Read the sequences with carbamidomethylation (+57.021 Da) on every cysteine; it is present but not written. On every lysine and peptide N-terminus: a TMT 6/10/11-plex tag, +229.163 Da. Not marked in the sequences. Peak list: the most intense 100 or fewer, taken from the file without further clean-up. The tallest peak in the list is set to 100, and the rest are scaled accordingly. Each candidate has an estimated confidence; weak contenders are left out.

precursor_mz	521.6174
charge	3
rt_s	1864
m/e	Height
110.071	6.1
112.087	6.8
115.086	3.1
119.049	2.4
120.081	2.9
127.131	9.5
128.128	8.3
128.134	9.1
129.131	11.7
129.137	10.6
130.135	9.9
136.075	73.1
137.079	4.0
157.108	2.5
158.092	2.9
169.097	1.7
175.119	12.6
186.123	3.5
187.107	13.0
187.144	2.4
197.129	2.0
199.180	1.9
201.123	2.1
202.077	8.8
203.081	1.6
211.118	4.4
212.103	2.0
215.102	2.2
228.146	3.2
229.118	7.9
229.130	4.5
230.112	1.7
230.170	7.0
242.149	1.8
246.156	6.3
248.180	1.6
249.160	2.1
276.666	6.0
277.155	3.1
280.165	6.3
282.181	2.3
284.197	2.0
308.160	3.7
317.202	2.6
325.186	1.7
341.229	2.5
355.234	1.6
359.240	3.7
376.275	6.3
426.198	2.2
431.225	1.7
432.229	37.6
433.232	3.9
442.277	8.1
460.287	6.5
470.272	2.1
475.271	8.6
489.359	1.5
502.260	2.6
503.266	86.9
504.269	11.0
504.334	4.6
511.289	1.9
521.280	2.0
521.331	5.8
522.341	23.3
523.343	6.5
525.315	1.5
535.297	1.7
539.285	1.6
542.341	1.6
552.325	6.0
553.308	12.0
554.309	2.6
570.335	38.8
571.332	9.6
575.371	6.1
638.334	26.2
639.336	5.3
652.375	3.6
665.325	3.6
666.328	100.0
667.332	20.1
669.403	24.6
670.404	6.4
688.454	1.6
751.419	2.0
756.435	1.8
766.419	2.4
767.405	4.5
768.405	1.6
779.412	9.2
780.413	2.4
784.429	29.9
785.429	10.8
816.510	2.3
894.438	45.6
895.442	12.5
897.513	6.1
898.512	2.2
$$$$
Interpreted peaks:
| m/z | ion |
|---|---|
| 175.119 | y1 |
| 246.156 | y2 |
| 359.240 | y3 |
| 442.277 | y4 |
| 570.335 | y5 |
| 669.403 | y6 |
| 784.429 | y7 |
| 897.513 | y8 |
| 317.202 | b1 |
| 432.229 | b2 |
| 503.266 | b3 |
| 666.328 | b4 |
| 779.412 | b5 |
| 894.438 | b6 |
| 157.108 | y1-H2O |
| 158.092 | y1-NH3 |
| 228.146 | y2-H2O |
| 229.130 | y2-NH3 |
| 341.229 | y3-H2O |
| 552.325 | y5-H2O |
| 553.308 | y5-NH3 |
| 276.666 | y5-H2O++ |
| 277.155 | y5-NH3++ |
| 652.375 | y6-NH3 |
| 766.419 | y7-H2O |
| 767.405 | y7-NH3 |
| 475.271 | a3 |
| 638.334 | a4 |
| 751.419 | a5 |
| 187.107 | internal DV-CO |
| 197.129 | internal T(-h2o)I |
| 201.123 | internal LD-CO |
| 212.103 | internal QT(-h2o) |
| 215.102 | internal DV |
| 229.118 | internal LD |
| 325.186 | internal QT(-h2o)I |
| 426.198 | internal DVQT(-h2o) |
| 112.087 | imm. R-NH3 |
| 136.075 | imm. Y |
| 230.170 | tag ion |
| 127.131 | tag reporter |
| 128.128 | tag reporter |
| 128.134 | tag reporter |
| 129.131 | tag reporter |
| 129.137 | tag reporter |
| 130.135 | tag reporter |
| 137.079 | imm. Y M+1 |
| 433.232 | b2 M+1 |
| 504.269 | b3 M+1 |
| 554.309 | y5-NH3 M+1 |
| 639.336 | a4 M+1 |
| 667.332 | b4 M+1 |
| 670.404 | y6 M+1 |
| 768.405 | y7-NH3 M+1 |
| 780.413 | b5 M+1 |
| 785.429 | y7 M+1 |
| 895.442 | b6 M+1 |
| 898.512 | y8 M+1 |
Sequence: SDAYLDVQT(-h2o)IAR (prob. 0.80) / other (prob. 0.20)

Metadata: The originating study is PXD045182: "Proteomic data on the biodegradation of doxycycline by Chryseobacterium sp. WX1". In terms of species, the sample is from Chryseobacterium sp. P567. Recorded for this sample: strain: WX1; material: cells; time: 24 h; medium: doxycycline degradation medium. enzyme=trypsin. MS instrument: Orbitrap Exploris 480 | fragmentation: HCD.